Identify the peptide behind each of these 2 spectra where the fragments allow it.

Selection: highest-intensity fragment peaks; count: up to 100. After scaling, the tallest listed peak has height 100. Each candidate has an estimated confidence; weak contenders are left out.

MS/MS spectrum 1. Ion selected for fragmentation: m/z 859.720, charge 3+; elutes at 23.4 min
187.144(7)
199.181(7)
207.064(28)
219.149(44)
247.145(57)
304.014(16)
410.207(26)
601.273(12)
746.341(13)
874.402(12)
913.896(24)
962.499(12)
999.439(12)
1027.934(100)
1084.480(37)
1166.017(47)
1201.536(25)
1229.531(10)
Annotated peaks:
y18^2+	1027.934
b2	247.145
y20^2+	1166.017
a2	219.149
y19^2+	1084.480
b3	410.207
y10	1201.536
y15^2+	913.896
y6	746.341
y10^2+	601.273
b9	999.439
y7	874.402
b11	1229.531
Sequence: VFYLGGNPETEFPETQEEQQGR plus a sodium ion in place of a proton (+21.982 Da), site not determined
Posterior probability: 40%

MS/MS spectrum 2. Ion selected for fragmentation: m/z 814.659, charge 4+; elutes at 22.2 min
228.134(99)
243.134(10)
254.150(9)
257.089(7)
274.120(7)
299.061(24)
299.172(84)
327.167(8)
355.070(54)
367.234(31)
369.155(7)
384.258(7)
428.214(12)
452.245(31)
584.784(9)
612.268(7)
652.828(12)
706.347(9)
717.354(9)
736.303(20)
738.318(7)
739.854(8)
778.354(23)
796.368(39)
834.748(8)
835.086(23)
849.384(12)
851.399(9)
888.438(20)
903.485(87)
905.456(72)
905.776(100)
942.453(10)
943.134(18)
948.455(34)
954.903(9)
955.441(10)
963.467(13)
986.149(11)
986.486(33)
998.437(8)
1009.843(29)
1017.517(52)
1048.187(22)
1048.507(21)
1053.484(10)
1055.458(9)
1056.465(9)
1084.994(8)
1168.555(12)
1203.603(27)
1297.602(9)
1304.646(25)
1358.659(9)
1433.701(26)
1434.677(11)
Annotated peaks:
b2	228.134
y7	903.485
b3	299.172
y23^3+	905.456
y8	1017.517
y24^3+	948.455
y17-H2O^2+	986.486
y7^2+	452.245
y26^3+	1009.843
y9	1203.603
y11	1433.701
y10	1304.646
y21^3+ isotope	835.086
int. NALE	428.214
y10^2+	652.828
y25^3+	986.149
int. LE	243.134
y11^2+	717.354
y21^3+	834.748
Sequence: LNALEPDNRIESEGGLIETWNPNNKQFR isolated at M+1
Posterior probability: 65%
Other candidates: LNALEPDN(+0.98)RIESEGGLIETWNPNNKQFR - 20%

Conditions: The proteins were cleaved with trypsin. The measurements used Q Exactive HF as the mass spectrometer and HCD for fragmentation.